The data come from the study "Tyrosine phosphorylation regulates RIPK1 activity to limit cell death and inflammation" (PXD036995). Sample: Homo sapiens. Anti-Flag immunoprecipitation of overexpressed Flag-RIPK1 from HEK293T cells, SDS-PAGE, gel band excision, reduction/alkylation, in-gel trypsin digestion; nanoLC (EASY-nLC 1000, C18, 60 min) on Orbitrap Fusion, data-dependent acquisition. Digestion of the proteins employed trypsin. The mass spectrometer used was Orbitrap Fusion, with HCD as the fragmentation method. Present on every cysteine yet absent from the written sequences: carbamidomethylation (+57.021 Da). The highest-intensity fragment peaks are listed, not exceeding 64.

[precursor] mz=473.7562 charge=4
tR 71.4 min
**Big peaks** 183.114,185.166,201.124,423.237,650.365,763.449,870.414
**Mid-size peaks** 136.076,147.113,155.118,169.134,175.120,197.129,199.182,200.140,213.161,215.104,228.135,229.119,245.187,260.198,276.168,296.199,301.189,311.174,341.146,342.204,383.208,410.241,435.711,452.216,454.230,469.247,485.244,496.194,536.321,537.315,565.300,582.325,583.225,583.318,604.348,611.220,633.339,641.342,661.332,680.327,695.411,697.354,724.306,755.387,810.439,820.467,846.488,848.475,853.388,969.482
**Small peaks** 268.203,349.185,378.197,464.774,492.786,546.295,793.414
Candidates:
1. DLKPENILVDND[Dehydrated]FHIK, good
Modifications: dehydration on D12
Formula: C86H134N22O26
Precursor mass error: +6.2 ppm
Share of listed intensity explained: 32%
Bonds covered: 9 of 15
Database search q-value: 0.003
Source protein: Receptor-interacting serine/threonine-protein kinase 1 (RIPK1, Q13546)
Position in protein: 138-153
Species: Homo sapiens
Peak assignments:
y7: 870.414
a2: 201.124
b6: 697.354
y6: 755.387
b2: 229.119
y8: 969.482
y1: 147.113
internal PEN: 341.146
y8 2+: 485.244
b6-NH3: 680.327
b7: 810.439
y7 2+: 435.711
b5-H2O: 565.300
y5: 641.342
y7-NH3: 853.388
y2: 260.198
internal PENI: 454.230
internal ND[Dehydrated]FH: 496.194
y6 2+: 378.197
b6 2+: 349.185
b7-NH3: 793.414